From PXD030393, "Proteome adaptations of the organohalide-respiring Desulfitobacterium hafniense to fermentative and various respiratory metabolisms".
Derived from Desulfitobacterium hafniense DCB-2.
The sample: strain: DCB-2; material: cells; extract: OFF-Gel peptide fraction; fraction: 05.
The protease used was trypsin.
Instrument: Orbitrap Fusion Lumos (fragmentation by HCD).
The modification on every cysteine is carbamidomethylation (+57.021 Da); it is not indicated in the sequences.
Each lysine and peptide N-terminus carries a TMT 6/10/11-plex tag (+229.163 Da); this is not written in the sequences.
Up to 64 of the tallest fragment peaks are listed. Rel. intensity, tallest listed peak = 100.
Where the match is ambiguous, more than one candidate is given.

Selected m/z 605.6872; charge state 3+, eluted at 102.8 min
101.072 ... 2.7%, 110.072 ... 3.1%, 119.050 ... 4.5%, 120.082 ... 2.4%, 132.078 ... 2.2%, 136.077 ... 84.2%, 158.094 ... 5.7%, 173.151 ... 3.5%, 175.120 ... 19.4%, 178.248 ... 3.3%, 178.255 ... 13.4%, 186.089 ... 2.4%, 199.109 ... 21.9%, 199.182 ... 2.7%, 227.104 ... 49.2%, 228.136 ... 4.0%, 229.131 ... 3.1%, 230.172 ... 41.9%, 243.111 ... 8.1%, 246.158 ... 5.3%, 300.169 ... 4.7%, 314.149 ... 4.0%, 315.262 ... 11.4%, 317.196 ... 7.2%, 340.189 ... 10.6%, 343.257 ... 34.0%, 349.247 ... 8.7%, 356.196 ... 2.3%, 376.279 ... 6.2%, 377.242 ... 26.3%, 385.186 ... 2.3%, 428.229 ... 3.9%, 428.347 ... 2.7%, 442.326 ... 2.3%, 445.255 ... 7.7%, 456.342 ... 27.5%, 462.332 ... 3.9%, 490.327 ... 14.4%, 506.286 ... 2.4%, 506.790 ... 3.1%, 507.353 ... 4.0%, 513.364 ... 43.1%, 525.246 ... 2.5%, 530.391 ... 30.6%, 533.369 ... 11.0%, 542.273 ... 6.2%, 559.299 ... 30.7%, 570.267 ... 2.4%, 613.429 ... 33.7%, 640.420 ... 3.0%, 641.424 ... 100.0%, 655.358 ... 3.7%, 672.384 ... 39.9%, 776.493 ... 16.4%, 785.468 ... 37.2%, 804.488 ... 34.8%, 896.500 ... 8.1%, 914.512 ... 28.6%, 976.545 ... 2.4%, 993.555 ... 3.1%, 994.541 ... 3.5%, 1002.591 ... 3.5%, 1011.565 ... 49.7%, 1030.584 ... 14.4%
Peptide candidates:
  LLGQYPEILNQAAR (firm, 99%)
Mods: only the fixed ones
Elemental formula: C79[13C]4H136N21[15N]O23
Calculated monoisotopic mass: 1814.0253 Da
Share of listed intensity explained: 84%
Protein match: Electron-transferring-flavoprotein dehydrogenase (Dhaf_2774, B8FX79)
Protein positions: 375-388
Organism: Desulfitobacterium hafniense
Precursor neutral mass: 1814.040 Da
Annotation:
101.072 ... 2.7% Imm-Q, 110.072 ... 3.1% none, 119.050 ... 4.5% none, 120.082 ... 2.4% none, 132.078 ... 2.2% none, 136.077 ... 84.2% Imm-Y, 158.094 ... 5.7% y(1)-NH3, 173.151 ... 3.5% none, 175.120 ... 19.4% y(1), 178.248 ... 3.3% none, 178.255 ... 13.4% none, 186.089 ... 2.4% int GQ, 199.109 ... 21.9% int PE-CO, 199.182 ... 2.7% none, 227.104 ... 49.2% int PE, 228.136 ... 4.0% int LN, 229.131 ... 3.1% y(2)-NH3, 230.172 ... 41.9% intact tag, 243.111 ... 8.1% int NQ, 246.158 ... 5.3% y(2), 300.169 ... 4.7% y(3)-NH3, 314.149 ... 4.0% int NQA, 315.262 ... 11.4% a(1), 317.196 ... 7.2% y(3), 340.189 ... 10.6% int PEI, 343.257 ... 34.0% b(1), 349.247 ... 8.7% none, 356.196 ... 2.3% int LNQ, 376.279 ... 6.2% none, 377.242 ... 26.3% none, 385.186 ... 2.3% int NQAA, 428.229 ... 3.9% y(4)-NH3, 428.347 ... 2.7% a(2), 442.326 ... 2.3% none, 445.255 ... 7.7% y(4), 456.342 ... 27.5% b(2), 462.332 ... 3.9% none, 490.327 ... 14.4% none, 506.286 ... 2.4% y(9) 2+, 506.790 ... 3.1% none, 507.353 ... 4.0% none, 513.364 ... 43.1% b(3), 525.246 ... 2.5% none, 530.391 ... 30.6% none, 533.369 ... 11.0% none, 542.273 ... 6.2% y(5)-NH3, 559.299 ... 30.7% y(5), 570.267 ... 2.4% none, 613.429 ... 33.7% a(4), 640.420 ... 3.0% none, 641.424 ... 100.0% b(4), 655.358 ... 3.7% y(6)-NH3, 672.384 ... 39.9% y(6), 776.493 ... 16.4% a(5), 785.468 ... 37.2% y(7), 804.488 ... 34.8% b(5), 896.500 ... 8.1% y(8)-H2O, 914.512 ... 28.6% y(8), 976.545 ... 2.4% none, 993.555 ... 3.1% y(9)-H2O, 994.541 ... 3.5% y(9)-NH3, 1002.591 ... 3.5% a(7), 1011.565 ... 49.7% y(9), 1030.584 ... 14.4% b(7)